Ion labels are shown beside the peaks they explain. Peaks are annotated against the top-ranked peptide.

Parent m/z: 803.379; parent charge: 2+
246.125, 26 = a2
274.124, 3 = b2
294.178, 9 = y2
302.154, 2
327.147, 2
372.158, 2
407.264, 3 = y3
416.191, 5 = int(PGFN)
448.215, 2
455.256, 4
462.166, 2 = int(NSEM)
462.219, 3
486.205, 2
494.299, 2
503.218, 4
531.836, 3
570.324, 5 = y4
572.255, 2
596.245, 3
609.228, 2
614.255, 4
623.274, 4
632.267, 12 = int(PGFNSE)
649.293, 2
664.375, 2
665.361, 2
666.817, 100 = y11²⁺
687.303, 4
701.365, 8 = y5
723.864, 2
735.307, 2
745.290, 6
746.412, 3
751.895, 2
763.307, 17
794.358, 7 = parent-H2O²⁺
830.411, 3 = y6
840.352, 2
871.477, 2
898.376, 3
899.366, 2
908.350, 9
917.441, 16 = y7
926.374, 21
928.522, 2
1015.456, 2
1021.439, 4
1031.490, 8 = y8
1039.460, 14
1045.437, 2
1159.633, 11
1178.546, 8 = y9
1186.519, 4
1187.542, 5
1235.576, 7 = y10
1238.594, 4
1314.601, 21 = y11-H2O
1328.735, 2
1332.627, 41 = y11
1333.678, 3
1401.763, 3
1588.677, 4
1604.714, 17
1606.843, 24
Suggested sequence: C[+57.0215]LPGFNSEMYIFK, 0.50; or C[+57.0215]IPGFNSEMYIFK, 0.50
Precursor neutral mass: 1604.743 Da

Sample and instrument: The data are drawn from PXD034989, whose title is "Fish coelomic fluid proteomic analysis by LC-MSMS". Protease: trypsin. Acquired on timsTOF Pro.